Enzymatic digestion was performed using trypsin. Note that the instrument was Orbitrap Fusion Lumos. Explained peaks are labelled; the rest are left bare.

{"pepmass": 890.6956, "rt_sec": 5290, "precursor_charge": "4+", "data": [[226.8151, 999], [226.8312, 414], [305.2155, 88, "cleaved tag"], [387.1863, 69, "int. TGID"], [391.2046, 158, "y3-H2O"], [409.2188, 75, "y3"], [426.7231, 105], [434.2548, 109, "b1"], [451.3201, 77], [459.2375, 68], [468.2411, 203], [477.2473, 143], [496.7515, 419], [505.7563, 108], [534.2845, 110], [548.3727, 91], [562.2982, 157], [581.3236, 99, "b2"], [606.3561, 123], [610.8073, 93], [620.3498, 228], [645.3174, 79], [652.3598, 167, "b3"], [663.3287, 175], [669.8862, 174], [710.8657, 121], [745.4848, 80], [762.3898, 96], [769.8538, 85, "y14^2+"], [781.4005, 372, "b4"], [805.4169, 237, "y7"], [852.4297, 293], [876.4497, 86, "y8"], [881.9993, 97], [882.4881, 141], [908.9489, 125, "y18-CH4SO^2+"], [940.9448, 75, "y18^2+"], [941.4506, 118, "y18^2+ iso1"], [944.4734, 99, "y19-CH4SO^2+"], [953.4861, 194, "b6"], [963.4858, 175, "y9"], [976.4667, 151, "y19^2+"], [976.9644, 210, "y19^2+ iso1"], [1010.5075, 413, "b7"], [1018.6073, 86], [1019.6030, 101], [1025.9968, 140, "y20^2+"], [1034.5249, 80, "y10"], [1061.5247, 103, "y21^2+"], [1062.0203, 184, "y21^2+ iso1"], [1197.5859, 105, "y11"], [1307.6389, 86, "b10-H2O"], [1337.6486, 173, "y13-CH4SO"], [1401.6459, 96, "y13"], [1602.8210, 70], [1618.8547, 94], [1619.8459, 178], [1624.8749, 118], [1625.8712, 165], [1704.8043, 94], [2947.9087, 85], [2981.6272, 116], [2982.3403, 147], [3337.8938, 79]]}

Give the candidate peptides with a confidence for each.
[TMTpro]-EFAEATGIDSLAVAIGTAHGM[Oxidation]YASAPALDFSR (prob. 0.99)

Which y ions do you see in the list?
y3, y7, y8, y9, y10, y11, y13, y14, y18, y19, y20 and y21.